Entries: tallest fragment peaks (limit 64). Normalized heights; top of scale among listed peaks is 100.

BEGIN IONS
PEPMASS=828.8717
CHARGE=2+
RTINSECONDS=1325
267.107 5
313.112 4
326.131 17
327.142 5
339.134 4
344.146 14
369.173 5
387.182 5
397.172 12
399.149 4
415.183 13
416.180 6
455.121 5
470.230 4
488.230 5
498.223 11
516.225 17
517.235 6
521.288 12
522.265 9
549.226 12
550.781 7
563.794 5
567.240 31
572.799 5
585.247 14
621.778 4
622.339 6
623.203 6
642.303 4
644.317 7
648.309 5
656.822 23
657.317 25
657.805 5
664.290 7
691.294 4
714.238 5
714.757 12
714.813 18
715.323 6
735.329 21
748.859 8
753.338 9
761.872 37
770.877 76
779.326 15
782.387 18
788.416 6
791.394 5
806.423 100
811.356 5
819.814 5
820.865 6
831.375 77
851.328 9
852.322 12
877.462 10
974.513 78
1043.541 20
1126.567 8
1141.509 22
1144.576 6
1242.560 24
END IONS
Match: EVDATS[+79.9663]PAPSTSSTVK
Match probability: 99%
Mods: phosphorylation on S6; Chemical formula: C65H110N17O31P; Matched intensity: 46%; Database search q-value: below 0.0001; Source protein: Gamma-interferon-inducible protein 16 (IFI16, Q16666); Location: 101-116; Species: Homo sapiens; Precursor neutral mass: 1655.729 Da
Annotated peaks: 326.13 (b3-H2O), 344.15 (b3), 397.17 (b4-H2O), 415.18 (b4), 488.23 (a5), 498.22 (b5-H2O), 516.23 (b5), 521.29 (y5), 522.27 (y11-H3PO4++), 572.80 (y12-H3PO4++), 585.25 (b6-H3PO4), 621.78 (y12++), 622.34 (y6), 714.81 (y14++), 753.34 (b8-H3PO4), 788.42 (y8-H2O), 806.42 (y8), 851.33 (b8), 877.46 (y9), 974.51 (y10), 1043.54 (y11-H3PO4), 1141.51 (y11), 1144.58 (y12-H3PO4), 1242.56 (y12)

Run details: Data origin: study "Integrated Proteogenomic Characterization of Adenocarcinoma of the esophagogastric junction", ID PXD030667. Sample organism: Homo sapiens. Peptides were generated by digestion with trypsin. These spectra were measured on autoflex.